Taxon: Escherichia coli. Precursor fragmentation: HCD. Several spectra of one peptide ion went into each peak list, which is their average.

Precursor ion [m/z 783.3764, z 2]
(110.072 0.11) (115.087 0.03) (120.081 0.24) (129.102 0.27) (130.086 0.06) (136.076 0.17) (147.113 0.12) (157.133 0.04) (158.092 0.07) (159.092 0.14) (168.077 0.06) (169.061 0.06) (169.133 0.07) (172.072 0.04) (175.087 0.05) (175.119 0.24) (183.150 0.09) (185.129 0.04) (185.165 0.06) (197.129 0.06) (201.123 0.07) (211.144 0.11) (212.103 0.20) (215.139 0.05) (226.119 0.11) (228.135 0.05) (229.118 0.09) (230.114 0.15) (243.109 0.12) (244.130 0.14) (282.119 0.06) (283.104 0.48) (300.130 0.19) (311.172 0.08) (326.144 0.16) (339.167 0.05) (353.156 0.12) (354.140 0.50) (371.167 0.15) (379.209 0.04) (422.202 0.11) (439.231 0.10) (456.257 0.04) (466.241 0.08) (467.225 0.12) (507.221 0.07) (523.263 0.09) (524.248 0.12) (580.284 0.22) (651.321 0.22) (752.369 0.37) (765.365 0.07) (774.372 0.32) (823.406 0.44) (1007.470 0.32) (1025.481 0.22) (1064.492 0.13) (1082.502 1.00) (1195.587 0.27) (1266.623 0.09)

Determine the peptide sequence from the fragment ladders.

The precursor ion (m/z 783.3764, charge 2+) has a neutral mass of 1564.738 Da.

y ladder as read from the C-terminus, with water plus a proton (19.018) as the base:
y1 175.119: +156.101 = R
y3 379.209: +204.090 = tentatively F + G, order unknown
y4 466.241: +87.032 = S
y5 523.263: +57.022 = G
y6 580.284: +57.021 = G
y7 651.321: +71.037 = A
y8 752.369: +101.048 = T
y9 823.406: +71.037 = A
y ion 1025.481: +202.075 = tentatively A + M, or C + V, or D + S, order unknown
y ion 1082.502: +57.021 = G
y ion 1195.587: +113.085 = L/I
y ion 1266.623: +71.036 = A
Between the last y ion and the whole peptide (MH+): 299.12 = an unresolved gap

b series, reading in from the N-terminus, initial value a proton (1.007):
b ion 300.130: +299.123 = an unresolved gap
b ion 371.167: +71.037 = A

These steps get as far as <299.123>ALG<202.075>ATAGGS<204.090>R, leaving the gaps open. Each L may be isoleucine.

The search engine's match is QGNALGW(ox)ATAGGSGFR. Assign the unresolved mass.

QGN weighs 299.123, for the gap of 299.123.
W(ox) weighs 202.074, for the gap of 202.075.
GF weighs 204.090, for the gap of 204.090.
Calculated mass 1564.738 Da; observed 1564.738 Da.

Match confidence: 0.99
Interpreted peaks: 120.081: immonium F, 157.133: internal AL-CO, 158.092: a2, 159.092: immonium W, 168.077: b2-H2O, 169.061: b2-NH3, 172.072: internal GN, 175.119: y1, 185.129: internal AL, 212.103: internal TAG-H2O, 226.119: internal ATA-H2O, 230.114: internal TAG, 243.109: internal GNA, 244.130: internal ATA, 282.119: b3-H2O, 283.104: b3-NH3, 300.130: b3, 353.156: b4-H2O, 354.140: b4-NH3, 371.167: b4, 379.209: y3, 466.241: y4, 467.225: b5-NH3, 523.263: y5, 524.248: b6-NH3, 580.284: y6, 651.321: y7, 752.369: y8, 774.372: p-H2O(2+), 823.406: y9, 1007.470: y10-H2O, 1025.481: y10, 1064.492: y11-H2O, 1082.502: y11, 1195.587: y12, 1266.623: y13